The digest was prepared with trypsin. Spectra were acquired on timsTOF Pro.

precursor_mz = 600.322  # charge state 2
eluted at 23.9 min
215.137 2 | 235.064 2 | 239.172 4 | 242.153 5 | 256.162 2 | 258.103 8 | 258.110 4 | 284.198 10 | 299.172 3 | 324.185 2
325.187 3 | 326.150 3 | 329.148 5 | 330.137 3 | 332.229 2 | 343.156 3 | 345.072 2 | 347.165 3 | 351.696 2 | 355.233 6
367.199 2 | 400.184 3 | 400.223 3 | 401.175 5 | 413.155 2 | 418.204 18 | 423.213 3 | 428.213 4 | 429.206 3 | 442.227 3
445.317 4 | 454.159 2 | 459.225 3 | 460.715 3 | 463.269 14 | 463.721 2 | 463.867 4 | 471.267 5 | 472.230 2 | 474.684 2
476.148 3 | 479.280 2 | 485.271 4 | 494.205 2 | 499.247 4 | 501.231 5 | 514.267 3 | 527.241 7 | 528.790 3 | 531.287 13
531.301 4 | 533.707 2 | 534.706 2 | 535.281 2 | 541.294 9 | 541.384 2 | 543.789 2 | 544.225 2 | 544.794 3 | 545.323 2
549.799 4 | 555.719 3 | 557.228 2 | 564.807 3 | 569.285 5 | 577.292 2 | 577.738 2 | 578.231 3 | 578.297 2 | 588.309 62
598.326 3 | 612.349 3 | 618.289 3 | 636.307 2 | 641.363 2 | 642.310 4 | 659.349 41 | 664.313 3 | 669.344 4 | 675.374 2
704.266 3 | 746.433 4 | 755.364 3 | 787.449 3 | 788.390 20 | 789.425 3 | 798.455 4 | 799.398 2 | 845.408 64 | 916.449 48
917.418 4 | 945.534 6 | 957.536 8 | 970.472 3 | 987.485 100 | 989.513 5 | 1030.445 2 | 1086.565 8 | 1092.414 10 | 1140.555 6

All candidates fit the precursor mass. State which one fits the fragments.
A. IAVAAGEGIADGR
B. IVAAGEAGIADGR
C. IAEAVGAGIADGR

Candidate B.

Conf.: 99%
Marked peaks:
ion	m/z
y(11)	987.49
y(9)	845.41
y(6)	588.31
y(10)	916.45
y(7)	659.35
y(8)	788.39
y(4)	418.20
y(5)	531.29
b(3)	284.20
b(6)	541.29
y(12)	1086.57
b(4)	355.23
int(AAGE)	329.15
y(4)-NH3	401.18
int(AGE)	258.11
b(8)	669.34
y(7)-NH3	642.31
y(5)-NH3	514.27
int(VAAG)	299.17
y(11)-NH3	970.47
y(3)-NH3	330.14
y(3)	347.17
y(9)++	423.21
y(12)++	543.79
a(8)	641.36